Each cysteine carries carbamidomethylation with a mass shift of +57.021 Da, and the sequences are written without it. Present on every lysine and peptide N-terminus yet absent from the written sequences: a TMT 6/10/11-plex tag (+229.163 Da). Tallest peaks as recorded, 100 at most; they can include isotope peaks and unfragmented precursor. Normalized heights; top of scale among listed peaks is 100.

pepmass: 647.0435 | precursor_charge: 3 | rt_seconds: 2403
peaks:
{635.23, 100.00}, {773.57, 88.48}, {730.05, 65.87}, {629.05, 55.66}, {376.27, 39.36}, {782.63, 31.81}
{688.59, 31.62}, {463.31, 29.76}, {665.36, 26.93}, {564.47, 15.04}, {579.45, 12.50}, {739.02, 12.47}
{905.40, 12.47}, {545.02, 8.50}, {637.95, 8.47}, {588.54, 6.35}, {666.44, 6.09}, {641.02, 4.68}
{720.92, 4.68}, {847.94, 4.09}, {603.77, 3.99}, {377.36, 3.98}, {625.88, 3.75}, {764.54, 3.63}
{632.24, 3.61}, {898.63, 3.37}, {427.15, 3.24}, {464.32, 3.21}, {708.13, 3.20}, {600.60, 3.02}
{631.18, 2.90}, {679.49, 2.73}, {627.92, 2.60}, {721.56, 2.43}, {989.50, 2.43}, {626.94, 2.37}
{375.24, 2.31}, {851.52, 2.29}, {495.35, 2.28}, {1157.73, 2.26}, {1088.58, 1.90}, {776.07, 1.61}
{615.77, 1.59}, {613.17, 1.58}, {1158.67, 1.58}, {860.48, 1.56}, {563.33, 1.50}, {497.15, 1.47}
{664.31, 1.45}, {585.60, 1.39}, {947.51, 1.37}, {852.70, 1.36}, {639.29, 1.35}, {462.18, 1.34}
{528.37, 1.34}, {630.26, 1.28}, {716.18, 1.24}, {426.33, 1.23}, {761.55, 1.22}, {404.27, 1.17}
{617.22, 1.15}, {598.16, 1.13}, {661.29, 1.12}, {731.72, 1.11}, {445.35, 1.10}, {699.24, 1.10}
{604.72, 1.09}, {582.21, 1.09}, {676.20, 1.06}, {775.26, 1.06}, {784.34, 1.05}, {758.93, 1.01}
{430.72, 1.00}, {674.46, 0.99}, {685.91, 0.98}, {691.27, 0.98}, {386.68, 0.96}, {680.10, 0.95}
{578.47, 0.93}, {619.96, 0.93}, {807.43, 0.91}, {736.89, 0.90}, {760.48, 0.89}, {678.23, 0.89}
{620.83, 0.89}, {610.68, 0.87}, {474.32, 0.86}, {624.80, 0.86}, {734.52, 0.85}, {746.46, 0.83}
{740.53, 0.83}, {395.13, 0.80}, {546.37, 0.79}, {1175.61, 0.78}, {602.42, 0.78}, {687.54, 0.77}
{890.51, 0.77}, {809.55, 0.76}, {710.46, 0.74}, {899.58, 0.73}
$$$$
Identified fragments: 376.27 y1, 463.31 y2, 464.32 y2 13C, 495.35 b7^2, 545.02 b8^2, 564.47 y3, 579.45 b9-H2O^2, 588.54 b9^2, 629.05 b10-H2O^2, 637.95 b10^2, 665.36 y4, 666.44 y4 13C, 679.49 b11-H2O^2, 688.59 b11^2, 730.05 b12-H2O^2, 739.02 b12^2, 764.54 y5, 782.63 b13^2, 851.52 y6, 852.70 y6 13C, 989.50 b7, 1157.73 b9-H2O, 1158.67 b9-H2O 13C
Suggested sequence: FIVDGVEVSVTTSK
Certainty: 0.99
Alternative assignments: none
PTMs: only the fixed ones
Molecular formula: C82[13C]8H149N17[15N]2O27
Precursor error: +0.4 ppm
Explained intensity: 54%
Cleavages seen: 7 of 13
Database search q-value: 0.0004
Species: Homo sapiens
Precursor neutral mass: 1938.109 Da
Order not shown by the fragments: F1-E7

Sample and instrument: The sample under study is from Homo sapiens. Lysates reduced (TCEP), alkylated (iodoacetamide), SP3 on-bead Lys-C/trypsin digestion, TMT labelling, pooling, high-pH reversed-phase fractionation into 24 fractions; LC-MS/MS with FAIMS on Orbitrap Fusion. Sample details: material: cell line lysate. The enzyme used for digestion was trypsin. Which instrument and fragmentation? Orbitrap Fusion and CID. Fragment m/z values are accurate only to about 0.5.